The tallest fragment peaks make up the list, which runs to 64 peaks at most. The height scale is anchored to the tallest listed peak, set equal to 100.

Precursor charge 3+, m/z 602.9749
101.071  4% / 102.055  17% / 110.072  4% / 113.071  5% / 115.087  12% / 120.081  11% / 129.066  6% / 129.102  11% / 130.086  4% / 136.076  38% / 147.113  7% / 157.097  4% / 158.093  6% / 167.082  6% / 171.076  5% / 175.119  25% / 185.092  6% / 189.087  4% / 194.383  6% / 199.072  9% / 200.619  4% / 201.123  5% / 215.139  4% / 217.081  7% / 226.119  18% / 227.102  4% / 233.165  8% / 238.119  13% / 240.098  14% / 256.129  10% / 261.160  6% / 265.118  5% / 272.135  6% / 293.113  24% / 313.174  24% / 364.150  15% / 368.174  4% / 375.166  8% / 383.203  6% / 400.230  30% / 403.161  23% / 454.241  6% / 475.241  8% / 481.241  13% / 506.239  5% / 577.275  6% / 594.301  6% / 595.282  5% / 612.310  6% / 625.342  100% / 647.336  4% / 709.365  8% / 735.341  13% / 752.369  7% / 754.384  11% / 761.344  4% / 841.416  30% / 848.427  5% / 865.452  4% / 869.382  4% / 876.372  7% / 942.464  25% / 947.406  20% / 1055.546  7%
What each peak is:
y(1)+: 175.12
y(3)+: 400.23
y(3)++: 200.62
y(5)+: 625.34
y(5)++: 313.17
y(6)+: 754.38
y(7)+: 841.42
y(8)+: 942.46
y(9)+: 1055.55
b(2)+: 185.09
b(3)+: 256.13
b(5)+: 481.24
b(7)+: 595.28
b(8)+: 752.37
b(9)+: 865.45
y(1)-NH3+: 158.09
y(3)-NH3+: 383.20
b(2)-H2O+: 167.08
b(3)-H2O+: 238.12
b(7)-H2O+: 577.28
b(8)-NH3+: 735.34
b(8)-NH3++: 368.17
b(9)-NH3+: 848.43
b(10)-NH3++: 475.24
a(2)+: 157.10
int TS-H2O: 171.08
int TS: 189.09
int SE-H2O: 199.07
int LT: 215.14
int SE: 217.08
int PQ: 226.12
int EP: 227.10
int GGR(cit): 272.14
imm(Q): 101.07
imm(E): 102.06
Interpretation: PSAPQGGR(cit)LTSEPQPQR
Match confidence: 95%
Modified residues: citrullination on R8
Elemental formula: C75H123N25O27
Precursor mass error: +0.5 ppm
Explained intensity: 61%
Protein match: Ras-related protein Rab-14 (RAB14, P61106)
Location: 194-210
Neutral mass: 1805.903 Da
Stretches of unproven order: P1-S2, P4-Q5, P13-Q14, P15-Q16

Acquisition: The biological source of the sample is Homo sapiens. Sample conditions: material: saliva; clinical group: healthy; fraction: 6. Proteolysis was carried out with trypsin. How were the ions fragmented? By HCD.